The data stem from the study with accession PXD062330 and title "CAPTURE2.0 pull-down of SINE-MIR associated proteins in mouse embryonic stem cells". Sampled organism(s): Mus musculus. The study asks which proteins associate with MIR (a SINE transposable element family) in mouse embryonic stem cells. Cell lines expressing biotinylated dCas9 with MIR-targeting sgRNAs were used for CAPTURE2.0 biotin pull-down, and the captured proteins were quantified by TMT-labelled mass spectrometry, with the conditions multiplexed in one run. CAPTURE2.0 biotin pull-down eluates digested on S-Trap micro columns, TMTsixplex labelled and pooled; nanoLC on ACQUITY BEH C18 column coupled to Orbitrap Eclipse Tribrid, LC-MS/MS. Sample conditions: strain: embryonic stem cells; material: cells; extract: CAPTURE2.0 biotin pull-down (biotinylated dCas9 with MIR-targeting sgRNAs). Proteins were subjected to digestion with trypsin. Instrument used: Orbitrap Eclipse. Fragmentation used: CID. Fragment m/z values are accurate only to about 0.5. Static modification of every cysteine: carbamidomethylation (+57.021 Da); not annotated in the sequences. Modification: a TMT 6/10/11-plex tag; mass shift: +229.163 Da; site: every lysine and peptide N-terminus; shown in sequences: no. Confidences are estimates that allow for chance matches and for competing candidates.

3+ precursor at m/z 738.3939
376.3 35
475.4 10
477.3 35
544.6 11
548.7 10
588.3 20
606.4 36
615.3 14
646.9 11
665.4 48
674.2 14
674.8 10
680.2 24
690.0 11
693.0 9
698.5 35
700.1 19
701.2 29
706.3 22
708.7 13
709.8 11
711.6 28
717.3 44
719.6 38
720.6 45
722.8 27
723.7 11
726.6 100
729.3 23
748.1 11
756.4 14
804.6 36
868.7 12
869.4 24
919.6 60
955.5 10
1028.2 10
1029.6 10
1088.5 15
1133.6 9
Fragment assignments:
mz,ion
376.3,y1
477.3,y2
606.4,y3
719.6,y4
1088.5,b9
674.2,b12++
748.1,b13++
804.6,b14++
919.6,b16++
665.4,b12-H2O++
588.3,b10++ or y3-H2O
Ranking:
* SSVGGNDELSATFLETK [0.90]
Formula: C90[13C]8H159N21[15N]2O34 | Monoisotopic mass: 2212.1629 Da | Error: -1.4 ppm | Intensity explained: 36% | Species: Mus musculus | Order not shown by the fragments: S1-L9, S10-T12